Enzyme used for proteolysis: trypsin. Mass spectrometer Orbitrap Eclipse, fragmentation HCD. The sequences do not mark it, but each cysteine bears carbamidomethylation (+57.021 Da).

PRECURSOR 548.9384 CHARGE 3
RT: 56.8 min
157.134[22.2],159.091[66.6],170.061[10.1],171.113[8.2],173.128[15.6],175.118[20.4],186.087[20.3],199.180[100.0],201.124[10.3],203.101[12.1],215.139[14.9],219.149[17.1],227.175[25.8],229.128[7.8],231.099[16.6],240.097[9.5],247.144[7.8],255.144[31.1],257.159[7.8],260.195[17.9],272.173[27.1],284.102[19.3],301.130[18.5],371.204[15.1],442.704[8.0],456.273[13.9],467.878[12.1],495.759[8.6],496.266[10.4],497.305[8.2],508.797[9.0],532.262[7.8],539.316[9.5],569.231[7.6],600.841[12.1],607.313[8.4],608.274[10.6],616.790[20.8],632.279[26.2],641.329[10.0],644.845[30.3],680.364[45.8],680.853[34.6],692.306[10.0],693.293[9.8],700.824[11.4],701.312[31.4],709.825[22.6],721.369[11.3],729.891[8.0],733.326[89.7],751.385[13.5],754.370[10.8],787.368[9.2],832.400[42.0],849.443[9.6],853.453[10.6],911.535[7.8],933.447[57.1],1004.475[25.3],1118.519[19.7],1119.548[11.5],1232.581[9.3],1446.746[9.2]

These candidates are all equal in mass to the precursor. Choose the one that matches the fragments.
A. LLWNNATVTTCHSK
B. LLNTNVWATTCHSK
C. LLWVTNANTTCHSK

Option A.

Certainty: near certain, 99%
Marked peaks:
- y3+, 371.204
- y5+, 632.279
- y6+, 733.326
- y7+, 832.400
- y8+, 933.447
- y9+, 1004.475
- y10+, 1118.519
- y11+, 1232.581
- y11++, 616.790
- y12++, 709.825
- b2+, 227.175
- b5+, 641.329
- y11-NH3++, 608.274
- y12-H2O++, 700.824
- y12-NH3++, 701.312
- a2+, 199.180
- TV-CO internal, 173.128
- NA internal, 186.087
- TV internal, 201.124
- TT internal, 203.101
- WN internal, 301.130
- imm. W, 159.091